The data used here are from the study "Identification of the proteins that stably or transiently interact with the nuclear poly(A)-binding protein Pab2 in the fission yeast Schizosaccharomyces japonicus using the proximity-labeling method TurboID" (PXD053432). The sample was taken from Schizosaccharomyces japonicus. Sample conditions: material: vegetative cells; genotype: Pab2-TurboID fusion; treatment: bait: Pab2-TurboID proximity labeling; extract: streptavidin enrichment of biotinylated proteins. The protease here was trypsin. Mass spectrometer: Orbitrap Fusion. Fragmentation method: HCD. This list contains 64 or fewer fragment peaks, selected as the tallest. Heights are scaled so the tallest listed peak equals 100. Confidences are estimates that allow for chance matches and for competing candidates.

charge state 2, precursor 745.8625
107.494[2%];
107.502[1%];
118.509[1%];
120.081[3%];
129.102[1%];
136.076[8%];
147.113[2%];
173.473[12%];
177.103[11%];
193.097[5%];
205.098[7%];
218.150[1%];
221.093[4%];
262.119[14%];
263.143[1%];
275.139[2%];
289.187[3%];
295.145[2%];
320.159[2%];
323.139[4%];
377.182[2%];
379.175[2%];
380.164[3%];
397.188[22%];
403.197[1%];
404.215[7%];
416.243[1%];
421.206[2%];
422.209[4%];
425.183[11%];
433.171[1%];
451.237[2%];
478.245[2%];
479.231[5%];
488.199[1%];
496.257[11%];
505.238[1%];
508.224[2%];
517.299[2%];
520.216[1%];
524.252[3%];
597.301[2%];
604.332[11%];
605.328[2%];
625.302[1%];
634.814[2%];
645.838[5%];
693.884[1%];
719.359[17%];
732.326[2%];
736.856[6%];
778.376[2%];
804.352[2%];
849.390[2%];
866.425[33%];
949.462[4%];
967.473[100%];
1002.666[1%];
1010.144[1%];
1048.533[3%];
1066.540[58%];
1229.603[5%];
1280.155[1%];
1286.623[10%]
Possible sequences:
#1 GFGYVTFDSIDAAK	very strong, 99%
Formula: C69H99N15O22; Share of listed intensity explained: 83%; Cleavages seen: 12 of 13; Protein: RRM domain-containing protein (gar2, B6JV57); Location: 352-365; Taxon: Schizosaccharomyces japonicus; Precursor neutral mass: 1489.710 Da
Assignments: immonium F (120.08) | y1-H2O (129.10) | immonium Y (136.08) | y1 (147.11) | a2 (177.10) | internal-GY-CO (193.10) | b2 (205.10) | y2 (218.15) | internal-GY (221.09) | b3 (262.12) | y3 (289.19) | internal-GYV (320.16) | a4 (397.19) | y4 (404.22) | internal-GYVT (421.21) | b4 (425.18) | a5 (496.26) | y5 (517.30) | b5 (524.25) | a6 (597.30) | y6 (604.33) | b6 (625.30) | y12-H2O 2+ (634.81) | y7 (719.36) | precursor-H2O 2+ (736.86) | y8 (866.43) | y9-H2O (949.46) | y9 (967.47) | y10-H2O (1048.53) | y10 (1066.54) | y11 (1229.60) | y12 (1286.62)